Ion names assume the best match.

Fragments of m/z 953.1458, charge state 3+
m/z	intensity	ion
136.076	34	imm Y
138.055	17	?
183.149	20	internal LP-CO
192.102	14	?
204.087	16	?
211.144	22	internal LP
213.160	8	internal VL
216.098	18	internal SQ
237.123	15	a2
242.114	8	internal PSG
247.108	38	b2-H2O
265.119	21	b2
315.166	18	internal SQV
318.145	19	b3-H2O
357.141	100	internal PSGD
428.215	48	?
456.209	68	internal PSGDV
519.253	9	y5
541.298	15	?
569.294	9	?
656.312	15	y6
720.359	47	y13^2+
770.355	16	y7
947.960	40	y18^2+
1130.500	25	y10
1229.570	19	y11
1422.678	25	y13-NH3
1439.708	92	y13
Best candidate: YTASSQVLLPSGDVPLVC[Carbamidomethyl]TVNHSNGNK
Assignment confidence: probable
Formula: C122H197N35O42S | Organism: Equus caballus | Order not shown by the fragments: Y1-T2, A3-L9, P10-V14, P15-L16, C18-V20, S23-K27

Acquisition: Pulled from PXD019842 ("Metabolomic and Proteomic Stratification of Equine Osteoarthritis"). The sample was taken from Equus caballus. Synovial fluid treated with hyaluronidase and filtered; native or ProteoMiner-depleted; trypsin (plus Lys-C for depleted) digestion; nanoLC Q Exactive, 60, 90 or 120 min gradients. Conditions of this sample: material: synovial fluid; extract: ProteoMiner depleted. Protein cleavage by trypsin. Acquired on Q Exactive.